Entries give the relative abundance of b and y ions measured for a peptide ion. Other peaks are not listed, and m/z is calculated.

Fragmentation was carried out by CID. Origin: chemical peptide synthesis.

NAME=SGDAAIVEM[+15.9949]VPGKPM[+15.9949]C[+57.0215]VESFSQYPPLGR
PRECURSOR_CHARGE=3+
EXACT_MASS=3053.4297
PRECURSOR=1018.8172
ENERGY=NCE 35
331.125 | 110 b(4)+
345.224 | 258 y(3)+
402.162 | 494 b(5)+
442.277 | 406 y(4)+
459.246 | 100 y(8)++
515.246 | 944 b(6)+
539.330 | 7207 y(5)+
576.296 | 197 y(10)++
614.314 | 984 b(7)+
636.319 | 196 b(13)++
690.351 | 255 y(12)++
702.393 | 3538 y(6)+
743.357 | 616 b(8)+
758.363 | 264 b(15)++
770.367 | 219 y(13)++
830.452 | 1185 y(7)+
838.378 | 341 b(16)++
890.392 | 1137 b(9)+
892.411 | 3230 y(15)++
917.484 | 2495 y(8)+
952.434 | 1188 b(18)++
956.458 | 942 y(16)++
989.461 | 6216 b(10)+
995.950 | 477 b(19)++
1033.495 | 10000 y(18)++
1064.552 | 1102 y(9)+
1069.484 | 757 b(20)++
1083.030 | 1265 y(19)++
1086.514 | 353 b(11)+
1113.000 | 899 b(21)++
1143.535 | 400 b(12)+
1151.584 | 1492 y(10)+
1156.547 | 2627 y(20)++
1177.029 | 1406 b(22)++
1221.068 | 2346 y(21)++
1258.561 | 9678 b(23)++
1270.603 | 6772 y(22)++
1271.630 | 3831 b(13)+
1280.627 | 1190 y(11)+
1307.087 | 829 b(24)++
1327.145 | 1074 y(23)++
1355.614 | 189 b(25)++
1362.663 | 615 y(24)++
1368.683 | 108 b(14)+
1379.695 | 328 y(12)+
1398.182 | 263 y(25)++
1412.156 | 1033 b(26)++
1440.666 | 501 b(27)++
1455.695 | 290 y(26)++
1515.718 | 151 b(15)+
1539.726 | 298 y(13)+
1675.749 | 36 b(16)+
1686.761 | 72 y(14)+
1774.817 | 91 b(17)+
1783.814 | 359 y(15)+
1903.860 | 69 b(18)+
1990.892 | 37 b(19)+

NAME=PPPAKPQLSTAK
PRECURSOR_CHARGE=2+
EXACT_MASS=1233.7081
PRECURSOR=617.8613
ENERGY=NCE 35
195.113 | 197 b(2)+
218.150 | 65 y(2)+
292.166 | 41 b(3)+
319.198 | 154 y(3)+
324.190 | 23 y(6)++
363.203 | 177 b(4)+
406.230 | 226 y(4)+
415.250 | 102 b(8)++
436.764 | 296 y(8)++
472.282 | 152 y(9)++
491.298 | 720 b(5)+
509.290 | 112 b(10)++
519.314 | 474 y(5)+
520.809 | 3735 y(10)++
544.809 | 810 b(11)++
569.335 | 10000 y(11)++
588.350 | 235 b(6)+
647.372 | 111 y(6)+
716.409 | 139 b(7)+
744.425 | 2006 y(7)+
829.493 | 145 b(8)+
872.520 | 288 y(8)+
916.525 | 156 b(9)+
943.557 | 180 y(9)+
1017.573 | 172 b(10)+
1040.610 | 2791 y(10)+
1088.610 | 384 b(11)+
1137.663 | 243 y(11)+

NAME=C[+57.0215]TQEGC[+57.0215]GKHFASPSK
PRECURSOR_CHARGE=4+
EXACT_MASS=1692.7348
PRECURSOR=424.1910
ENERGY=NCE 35
147.113 | 430 y(1)+
166.102 | 219 y(3)++
234.145 | 1060 y(2)+
245.137 | 337 y(5)++
262.086 | 1082 b(2)+
301.168 | 200 y(8)+++
318.671 | 2063 y(6)++
320.175 | 898 y(9)+++
331.198 | 2297 y(3)+
353.476 | 1359 b(9)+++
373.519 | 724 y(10)+++
387.201 | 1753 y(7)++
390.144 | 1267 b(3)+
392.526 | 10000 y(11)+++
402.499 | 2378 b(10)+++
418.230 | 7178 y(4)+
426.178 | 14 b(11)+++
435.540 | 788 y(12)+++
451.248 | 440 y(8)++
455.189 | 484 b(12)+++
478.226 | 3985 y(13)+++
479.759 | 2005 y(9)++
487.540 | 525 b(13)+++
489.267 | 2468 y(5)+
511.909 | 3198 y(14)+++
516.550 | 2852 b(14)+++
519.187 | 1132 b(4)+
529.711 | 2197 b(9)++
559.774 | 4235 y(10)++
576.208 | 318 b(5)+
588.285 | 1720 y(11)++
603.245 | 316 b(10)++
636.335 | 627 y(6)+
638.763 | 759 b(11)++
652.806 | 893 y(12)++
682.280 | 360 b(12)++
716.836 | 132 y(13)++
736.239 | 22 b(6)+
767.359 | 62 y(14)++
773.394 | 114 y(7)+
774.322 | 69 b(14)++
793.260 | 29 b(7)+
901.489 | 13 y(8)+
921.355 | 58 b(8)+
958.510 | 21 y(9)+

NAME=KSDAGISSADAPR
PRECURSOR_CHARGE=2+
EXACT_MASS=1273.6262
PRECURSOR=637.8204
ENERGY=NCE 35
216.134 | 293 b(2)+
272.172 | 640 y(2)+
308.656 | 118 y(6)++
330.172 | 24 b(7)++
331.161 | 1278 b(3)+
343.209 | 8159 y(3)+
352.172 | 38 y(7)++
402.198 | 582 b(4)+
409.206 | 58 b(9)++
437.225 | 37 y(9)++
458.236 | 455 y(4)+
459.220 | 377 b(5)+
472.743 | 108 y(10)++
502.238 | 165 b(11)++
529.273 | 693 y(5)+
530.257 | 217 y(11)++
572.304 | 2749 b(6)+
616.305 | 2030 y(6)+
659.336 | 507 b(7)+
703.337 | 7759 y(7)+
746.368 | 278 b(8)+
816.421 | 1768 y(8)+
817.405 | 911 b(9)+
873.442 | 4485 y(9)+
932.432 | 10000 b(10)+
944.480 | 3564 y(10)+
1003.469 | 941 b(11)+
1059.506 | 2322 y(11)+
1100.522 | 85 b(12)+
1146.539 | 5020 y(12)+

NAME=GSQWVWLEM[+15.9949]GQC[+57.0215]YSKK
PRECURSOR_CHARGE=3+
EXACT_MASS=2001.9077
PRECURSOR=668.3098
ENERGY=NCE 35
263.155 | 29 y(4)++
273.119 | 202 b(3)+
275.208 | 50 y(2)+
343.171 | 67 y(5)++
362.240 | 34 y(3)+
407.200 | 63 y(6)++
435.711 | 120 y(7)++
459.199 | 759 b(4)+
509.228 | 329 y(8)++
525.303 | 56 y(4)+
558.267 | 1041 b(5)+
573.750 | 846 y(9)++
630.292 | 1108 y(10)++
685.334 | 72 y(5)+
723.331 | 4854 y(11)++
744.346 | 177 b(6)+
772.865 | 5430 y(12)++
813.392 | 69 y(6)+
857.430 | 344 b(7)+
865.905 | 10000 y(13)++
870.414 | 109 y(7)+
928.908 | 186 b(15)++
929.934 | 2228 y(14)++
973.450 | 24 y(15)++
986.473 | 34 b(8)+
1017.449 | 24 y(8)+
1133.508 | 20 b(9)+
1146.492 | 23 y(9)+
1190.530 | 47 b(10)+
1259.576 | 42 y(10)+
1445.655 | 12 y(11)+
1544.724 | 5 y(12)+

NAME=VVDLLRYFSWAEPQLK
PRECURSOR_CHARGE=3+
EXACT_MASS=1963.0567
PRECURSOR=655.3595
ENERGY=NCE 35
199.144 | 274 b(2)+
243.158 | 75 y(4)++
260.197 | 53 y(2)+
307.679 | 35 y(5)++
314.171 | 303 b(3)+
343.198 | 106 y(6)++
348.724 | 85 b(6)++
388.255 | 28 y(3)+
427.255 | 543 b(4)+
430.255 | 97 b(7)++
436.237 | 718 y(7)++
479.753 | 760 y(8)++
485.308 | 2788 y(4)+
503.790 | 1116 b(8)++
540.339 | 269 b(5)+
547.306 | 1174 b(9)++
553.287 | 229 y(9)++
614.351 | 2485 y(5)+
634.819 | 214 y(10)++
640.345 | 1941 b(10)++
675.864 | 1400 b(11)++
685.388 | 3750 y(6)+
696.440 | 367 b(6)+
712.870 | 873 y(11)++
740.385 | 2150 b(12)++
769.412 | 1654 y(12)++
788.912 | 33 b(13)++
825.954 | 803 y(13)++
852.941 | 270 b(14)++
859.504 | 504 b(7)+
871.467 | 1207 y(7)+
883.467 | 10000 y(14)++
909.483 | 1279 b(15)++
933.001 | 432 y(15)++
958.499 | 1630 y(8)+
1006.572 | 977 b(8)+
1093.604 | 905 b(9)+
1105.568 | 45 y(9)+
1268.631 | 13 y(10)+
1279.683 | 128 b(10)+
1350.720 | 29 b(11)+
1479.763 | 58 b(12)+

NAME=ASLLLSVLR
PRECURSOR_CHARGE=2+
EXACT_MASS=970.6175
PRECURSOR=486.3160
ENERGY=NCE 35
159.076 | 338 b(2)+
175.119 | 854 y(1)+
272.160 | 1527 b(3)+
288.203 | 2467 y(2)+
350.739 | 33 y(6)++
385.245 | 5405 b(4)+
387.271 | 2856 y(3)+
407.281 | 3188 y(7)++
450.797 | 279 y(8)++
474.303 | 10000 y(4)+
498.329 | 4783 b(5)+
585.361 | 1823 b(6)+
587.388 | 9731 y(5)+
684.429 | 888 b(7)+
700.472 | 4209 y(6)+
797.513 | 1054 b(8)+
813.556 | 1165 y(7)+
900.588 | 39 y(8)+